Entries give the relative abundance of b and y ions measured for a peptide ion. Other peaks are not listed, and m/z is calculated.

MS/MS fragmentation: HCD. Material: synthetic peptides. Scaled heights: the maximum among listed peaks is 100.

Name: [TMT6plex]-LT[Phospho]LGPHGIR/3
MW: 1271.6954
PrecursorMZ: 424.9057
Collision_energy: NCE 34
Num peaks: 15
175.119 25 y1
241.645 47 y4 2+
288.203 6 y2
290.172 48 y5 2+
318.682 32 y6 2+
343.254 18 b1
345.224 100 y3
375.224 10 y7 2+
482.283 87 y4
524.268 4 b2
579.336 28 y5
636.358 36 y6
637.352 12 b3
694.374 5 b4
749.442 2 y7

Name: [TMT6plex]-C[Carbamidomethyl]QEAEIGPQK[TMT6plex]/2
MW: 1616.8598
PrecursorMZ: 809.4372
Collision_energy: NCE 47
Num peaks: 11
376.276 67 y1
390.201 100 b1
504.334 7 y2
518.259 44 b2
601.387 24 y3
647.302 73 b3
658.409 36 y4
718.339 43 b4
771.493 4 y5
847.382 35 b5
960.466 3 b6

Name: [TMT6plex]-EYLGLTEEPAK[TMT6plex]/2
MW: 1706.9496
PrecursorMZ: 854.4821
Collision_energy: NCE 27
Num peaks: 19
359.213 38 b1
376.276 23 y1
447.313 4 y2
522.276 33 b2
544.366 100 y3
635.360 47 b3
673.408 22 y4
692.382 23 b4
802.451 19 y5
805.466 32 b5
903.498 36 y6
906.513 14 b6
1016.583 9 y7
1035.556 17 b7
1073.604 33 y8
1164.599 30 b8
1186.688 11 y9
1332.688 5 b10
1349.751 9 y10

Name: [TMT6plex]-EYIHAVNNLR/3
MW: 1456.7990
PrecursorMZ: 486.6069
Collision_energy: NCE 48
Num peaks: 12
175.119 22 y1
288.203 5 y2
359.213 100 b1
386.713 6 b4 2+
402.246 3 y3
422.232 2 b5 2+
516.289 6 y4
522.276 62 b2
615.357 7 y5
635.360 20 b3
686.394 9 y6
823.453 1 y7

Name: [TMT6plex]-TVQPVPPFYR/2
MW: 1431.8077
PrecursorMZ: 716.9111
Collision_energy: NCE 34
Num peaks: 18
175.119 34 y1
331.218 51 b1
338.182 6 y2
340.182 3 y5 2+
430.286 55 b2
485.251 2 y3
558.345 100 b3
582.303 5 y4
655.398 11 b4
679.356 50 y5
754.466 78 b5
778.425 4 y6
851.519 1 b6
875.477 73 y7
1003.536 23 y8
1095.640 3 b8
1102.604 25 y9
1258.703 6 b9

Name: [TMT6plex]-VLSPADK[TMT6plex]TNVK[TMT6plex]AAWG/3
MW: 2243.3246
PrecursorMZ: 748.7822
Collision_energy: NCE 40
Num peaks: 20
262.119 5 y2
329.239 100 b1
442.323 60 b2
529.355 55 b3
585.368 6 b7 2+
635.892 5 b8 2+
692.914 20 b9 2+
697.445 4 b5
716.937 26 y9 2+
742.448 13 b10 2+
761.451 19 y5
774.451 3 y10 2+
812.472 39 b6
858.496 14 y12 2+
860.519 6 y6
902.012 10 y13 2+
958.554 8 y14 2+
974.562 7 y7
1075.610 6 y8
1384.820 4 b9

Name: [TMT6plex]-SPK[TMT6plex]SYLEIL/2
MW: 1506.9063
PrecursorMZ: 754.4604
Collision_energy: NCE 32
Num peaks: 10
132.102 1 y1
245.186 3 y2
317.202 14 b1
429.776 4 b4 2+
511.308 15 b5 2+
567.850 21 b6 2+
632.371 100 b7 2+
688.913 43 b8 2+
1191.719 4 y8
1263.735 1 b7

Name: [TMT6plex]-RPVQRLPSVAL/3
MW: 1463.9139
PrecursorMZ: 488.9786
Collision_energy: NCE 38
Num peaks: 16
132.102 100 y1
193.639 17 b1 2+
203.139 65 y2
291.700 2 b3 2+
355.729 4 b4 2+
386.271 20 b1
389.239 13 y4
433.780 35 b5 2+
486.292 4 y5
490.322 9 b6 2+
538.848 4 b7 2+
582.364 74 b8 2+
599.376 4 y6
631.898 52 b9 2+
667.417 30 b10 2+
1079.657 9 y10

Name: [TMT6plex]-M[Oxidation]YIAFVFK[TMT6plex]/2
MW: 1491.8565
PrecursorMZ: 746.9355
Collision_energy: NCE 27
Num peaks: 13
376.276 77 y1
377.206 90 b1
523.344 100 y2
540.269 42 b2
622.413 57 y3
653.353 80 b3
724.390 51 b4
769.481 77 y4
840.518 95 y5
871.459 28 b5
953.602 33 y6
970.527 28 b6
1116.666 36 y7

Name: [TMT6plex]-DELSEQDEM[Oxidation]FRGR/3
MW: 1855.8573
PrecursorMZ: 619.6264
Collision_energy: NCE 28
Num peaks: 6
406.198 100 y6 2+
527.740 40 y8 2+
587.324 20 b3
674.356 20 b4
803.398 20 b5
1046.484 40 b7

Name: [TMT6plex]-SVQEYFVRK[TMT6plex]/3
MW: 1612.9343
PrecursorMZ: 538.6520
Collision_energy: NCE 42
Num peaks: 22
266.692 2 y2 2+
316.226 5 y3 2+
317.202 34 b1
376.276 66 y1
389.760 5 y4 2+
416.271 48 b2
471.292 47 y5 2+
532.377 3 y2
535.813 5 y6 2+
544.329 57 b3
599.843 14 y7 2+
619.840 7 b8 2+
631.445 2 y3
649.377 13 y8 2+
673.372 100 b4
778.514 2 y4
836.435 34 b5
941.577 5 y5
983.504 11 b6
1070.620 5 y6
1082.572 5 b7
1198.678 5 y7

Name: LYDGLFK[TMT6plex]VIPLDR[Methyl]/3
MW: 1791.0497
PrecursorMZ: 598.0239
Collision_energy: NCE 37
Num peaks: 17
189.135 67 y1
257.653 3 y4 2+
277.155 13 b2
304.162 4 y2
392.182 4 b3
417.246 2 y3
449.203 6 b4
514.298 100 y4
542.358 19 y7 2+
615.892 32 y8 2+
627.382 19 y5
672.434 5 y9 2+
700.945 29 y10 2+
726.451 14 y6
758.458 40 y11 2+
839.990 7 y12 2+
1165.682 2 b8

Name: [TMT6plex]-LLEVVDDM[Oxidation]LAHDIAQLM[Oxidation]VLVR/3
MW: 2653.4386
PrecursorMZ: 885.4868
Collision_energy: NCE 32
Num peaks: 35
175.119 29 y1
274.187 9 y2
343.254 34 b1
387.271 13 y3
456.338 19 b2
486.340 11 y4
585.381 48 b3
633.375 7 y5
655.866 30 y11 2+
684.449 81 b4
691.385 6 y12 2+
741.397 12 b11 2+
746.459 10 y6
747.927 3 y13 2+
783.518 49 b5
798.911 57 b12 2+
821.444 4 y14 2+
855.453 19 b13 2+
874.518 17 y7
878.958 3 y15 2+
890.971 15 b14 2+
898.545 46 b6
945.555 41 y8
955.001 18 b15 2+
1011.543 5 b16 2+
1013.572 100 b7
1058.639 29 y9
1085.060 4 b17 2+
1160.607 32 b8
1173.666 43 y10
1273.691 16 b9
1310.725 26 y11
1344.728 23 b10
1381.762 12 y12
1494.846 3 y13